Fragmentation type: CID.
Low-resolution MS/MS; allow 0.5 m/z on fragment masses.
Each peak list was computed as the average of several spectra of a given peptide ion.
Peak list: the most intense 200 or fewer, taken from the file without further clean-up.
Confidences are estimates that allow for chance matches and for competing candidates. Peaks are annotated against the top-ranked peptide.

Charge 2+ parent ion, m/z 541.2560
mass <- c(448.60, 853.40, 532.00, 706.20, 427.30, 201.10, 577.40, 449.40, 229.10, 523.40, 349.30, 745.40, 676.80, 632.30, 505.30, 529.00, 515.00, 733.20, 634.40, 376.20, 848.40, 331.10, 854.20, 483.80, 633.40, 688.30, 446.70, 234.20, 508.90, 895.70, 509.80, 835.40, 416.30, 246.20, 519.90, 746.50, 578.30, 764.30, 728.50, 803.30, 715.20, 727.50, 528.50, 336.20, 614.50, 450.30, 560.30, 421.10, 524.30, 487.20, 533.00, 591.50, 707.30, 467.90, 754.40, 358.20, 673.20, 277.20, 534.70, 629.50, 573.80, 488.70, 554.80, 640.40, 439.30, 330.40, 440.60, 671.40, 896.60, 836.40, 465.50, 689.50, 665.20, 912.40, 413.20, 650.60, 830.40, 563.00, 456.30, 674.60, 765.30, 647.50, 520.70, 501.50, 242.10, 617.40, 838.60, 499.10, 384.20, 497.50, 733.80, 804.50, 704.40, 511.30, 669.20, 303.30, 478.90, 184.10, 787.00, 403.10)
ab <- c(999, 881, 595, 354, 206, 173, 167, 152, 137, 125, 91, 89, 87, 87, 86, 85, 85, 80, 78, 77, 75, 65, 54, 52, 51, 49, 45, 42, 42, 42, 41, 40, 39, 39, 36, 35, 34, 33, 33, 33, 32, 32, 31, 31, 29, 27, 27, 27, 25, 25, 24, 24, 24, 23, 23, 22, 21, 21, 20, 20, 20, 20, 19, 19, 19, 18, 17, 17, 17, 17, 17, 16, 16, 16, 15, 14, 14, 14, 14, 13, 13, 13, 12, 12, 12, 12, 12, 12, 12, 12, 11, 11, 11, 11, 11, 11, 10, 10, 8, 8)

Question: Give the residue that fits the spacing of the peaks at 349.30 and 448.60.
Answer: Observed 99.30, residue mass 99.07, matched to valine (V).

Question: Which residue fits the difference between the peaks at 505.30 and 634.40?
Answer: gap=129.10; residue=glutamate (E); residue mass=129.04

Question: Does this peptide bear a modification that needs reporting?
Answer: Negative.

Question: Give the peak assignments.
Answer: a2 201.10, b2 229.10, y2 234.20, y3-H2O 331.10, y3 349.30, b3-H2O 358.20, b3 376.20, y7^2+ 427.30, y4 448.60, b4-H2O 487.20, b4 505.30, p-H2O^2+ 532.00, y5-NH3 560.30, y5 577.40, y5 13C 578.30, b5 634.40, y6-H2O 688.30, y6 706.20, y6 13C 707.30, y7-H2O 835.40, b7 848.40, y7 853.40

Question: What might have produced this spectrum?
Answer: DLFEEVDSK (confidence 0.99)

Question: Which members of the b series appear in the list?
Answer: b2, b3, b4, b5 and b7.

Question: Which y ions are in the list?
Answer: y2, y3, y4, y5, y6 and y7.

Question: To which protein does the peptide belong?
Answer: SAGA complex subunit Spt3 (spt3, O14311), residues 106 to 114.